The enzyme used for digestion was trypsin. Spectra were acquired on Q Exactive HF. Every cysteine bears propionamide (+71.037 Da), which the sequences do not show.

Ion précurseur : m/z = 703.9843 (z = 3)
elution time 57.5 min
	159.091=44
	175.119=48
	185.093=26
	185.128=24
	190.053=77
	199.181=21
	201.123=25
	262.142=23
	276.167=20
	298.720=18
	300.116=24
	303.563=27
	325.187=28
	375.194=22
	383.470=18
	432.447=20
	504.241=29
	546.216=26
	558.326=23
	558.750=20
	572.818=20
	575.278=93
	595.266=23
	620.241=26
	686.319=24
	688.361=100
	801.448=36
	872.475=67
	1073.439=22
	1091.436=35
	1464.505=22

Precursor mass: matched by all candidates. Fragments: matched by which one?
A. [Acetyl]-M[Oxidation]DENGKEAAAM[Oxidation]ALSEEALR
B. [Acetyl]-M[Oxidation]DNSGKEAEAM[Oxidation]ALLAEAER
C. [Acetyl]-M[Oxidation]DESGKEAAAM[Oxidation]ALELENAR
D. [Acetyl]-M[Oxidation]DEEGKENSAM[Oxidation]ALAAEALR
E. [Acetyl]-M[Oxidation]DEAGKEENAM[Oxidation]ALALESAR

B; [Acetyl]-M[Oxidation]DNSGKEAEAM[Oxidation]ALLAEAER. The counts of b and y ions that match are 2 for A, 10 for B, 2 for C, 2 for D and 2 for E.

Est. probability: 0.99
Peak assignments:
| m/z | ion |
|---|---|
| 175.119 | y1+ |
| 375.194 | y3+ |
| 504.241 | y4+ |
| 575.278 | y5+ |
| 688.361 | y6+ |
| 801.448 | y7+ |
| 872.475 | y8+ |
| 190.053 | b1+ |
| 1091.436 | b10+ |
| 546.216 | b10++ |
| 185.128 | AL internal |